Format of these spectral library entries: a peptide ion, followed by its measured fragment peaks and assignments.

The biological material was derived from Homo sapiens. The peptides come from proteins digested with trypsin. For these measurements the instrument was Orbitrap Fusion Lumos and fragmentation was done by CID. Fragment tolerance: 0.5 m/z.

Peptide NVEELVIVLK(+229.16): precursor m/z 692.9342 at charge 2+
313.2 24
359.2 18
375.5 19
376.3 1000 [y1]
377.1 90 [y1 M+1]
447.3 36
488.4 29
489.3 627 [y2]
490.3 48 [y2 M+1]
491.3 15
505.3 60
523.1 30
547.7 22
549.7 18
575.4 15
576.3 19
583.2 17
585.3 83 [b5]
586.4 34
587.3 17
588.4 293 [y3]
589.4 55 [y3 M+1]
605.4 18
613.1 25
619.0 18
622.4 27
627.6 39
632.8 31
634.4 29
636.6 20
645.5 29
648.3 19
650.4 15
652.3 53
653.5 22
656.2 29
657.4 15
660.0 16
662.5 18
663.4 20
665.6 15
666.4 18
667.4 38
668.6 18
669.5 16
673.1 27
675.2 71
681.3 67
682.1 20
683.0 18
684.1 300 [precursor-H2O 2+]
685.1 36
701.5 294 [y4]
702.7 50 [y4 M+1]
713.4 46
718.7 25
727.4 23
728.9 25
737.9 15
760.7 17
767.2 21
768.2 19
769.0 40
773.6 17
776.4 24
777.6 22
780.4 49 [b7-NH3]
781.4 20 [b7-NH3 M+1]
783.3 21
786.9 31
792.9 20
795.4 18
797.4 261 [b7]
798.4 83 [b7 M+1]
800.6 100 [y5]
806.9 27
815.7 30
817.4 16
823.4 28
824.5 32
826.2 26
836.6 16
851.1 29
852.0 34
855.6 15
868.4 31
879.4 75 [b8-NH3]
880.4 23 [b8-NH3 M+1]
895.5 25
896.5 636 [b8]
897.5 96 [b8 M+1]
898.4 19
913.6 18
981.5 25
992.6 49 [b9-NH3]
993.5 15 [b9-NH3 M+1]
1008.5 36
1009.6 837 [b9]
1010.5 220 [b9 M+1]
1171.8 19
Est. probability: 99%